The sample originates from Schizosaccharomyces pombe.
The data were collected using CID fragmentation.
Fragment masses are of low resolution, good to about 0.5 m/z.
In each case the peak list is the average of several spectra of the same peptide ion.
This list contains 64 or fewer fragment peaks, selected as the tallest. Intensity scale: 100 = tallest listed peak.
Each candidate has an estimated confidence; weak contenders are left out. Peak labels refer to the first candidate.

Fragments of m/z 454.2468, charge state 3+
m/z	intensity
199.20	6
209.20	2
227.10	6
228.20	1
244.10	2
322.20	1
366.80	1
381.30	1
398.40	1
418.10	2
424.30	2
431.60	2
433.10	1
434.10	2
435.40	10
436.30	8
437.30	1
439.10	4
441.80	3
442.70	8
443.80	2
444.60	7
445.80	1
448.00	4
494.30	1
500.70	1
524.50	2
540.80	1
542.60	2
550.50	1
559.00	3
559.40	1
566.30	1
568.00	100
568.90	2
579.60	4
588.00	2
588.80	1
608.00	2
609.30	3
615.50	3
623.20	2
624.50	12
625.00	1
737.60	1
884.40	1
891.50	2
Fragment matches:
a2	199.20
y7++	442.70
y8++	524.50
y9++	568.00
y5	609.30
y10-H2O++	615.50
y10++ or b5	624.50
Plausible peptides: {"IISYFQDLHPK": "almost certain"}
Mods: none
Molecular formula: C65H97N15O17
Monoisotopic mass: 1359.7187 Da
Taxon: Schizosaccharomyces pombe
Order not fixed by the main ion series: F5-Q6, D7-K11